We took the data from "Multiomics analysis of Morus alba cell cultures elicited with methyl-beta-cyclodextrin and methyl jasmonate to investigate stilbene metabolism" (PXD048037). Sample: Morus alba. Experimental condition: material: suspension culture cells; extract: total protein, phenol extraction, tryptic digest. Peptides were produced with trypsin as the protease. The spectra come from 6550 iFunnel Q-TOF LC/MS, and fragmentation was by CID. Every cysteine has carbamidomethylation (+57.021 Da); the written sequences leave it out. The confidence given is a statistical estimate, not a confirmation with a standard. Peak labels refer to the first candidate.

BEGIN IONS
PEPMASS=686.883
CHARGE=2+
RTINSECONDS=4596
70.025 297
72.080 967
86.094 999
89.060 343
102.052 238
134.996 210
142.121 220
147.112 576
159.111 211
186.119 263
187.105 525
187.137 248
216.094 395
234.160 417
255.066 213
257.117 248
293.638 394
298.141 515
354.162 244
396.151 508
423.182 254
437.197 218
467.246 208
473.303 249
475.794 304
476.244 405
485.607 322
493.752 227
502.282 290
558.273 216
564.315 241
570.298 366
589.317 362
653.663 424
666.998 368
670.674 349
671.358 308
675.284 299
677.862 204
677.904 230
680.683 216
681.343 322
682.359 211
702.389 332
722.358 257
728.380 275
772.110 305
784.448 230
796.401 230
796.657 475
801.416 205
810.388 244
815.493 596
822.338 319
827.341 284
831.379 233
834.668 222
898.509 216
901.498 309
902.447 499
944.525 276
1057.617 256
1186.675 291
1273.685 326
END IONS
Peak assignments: y1 at 147.112, y4 at 476.244, y5 at 589.317, y7 at 815.493, y8 at 944.525, y9 at 1057.617, y10 at 1186.675, y11 at 1273.685, b2 at 187.105, b5 at 558.273, b6 at 671.358, b7 at 784.448, b3-H2O at 298.141, a2 at 159.111, Imm-V at 72.080, Imm-L/I at 86.094
Matches: {"VSELELLLEAEK": 0.99}
Mods: none; Elemental formula: C61H105N13O22; Monoisotopic mass: 1371.7497 Da; Share of listed intensity explained: 34%; Cleavages seen: 9 of 11; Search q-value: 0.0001; Residues whose order the peaks leave open: E9-E11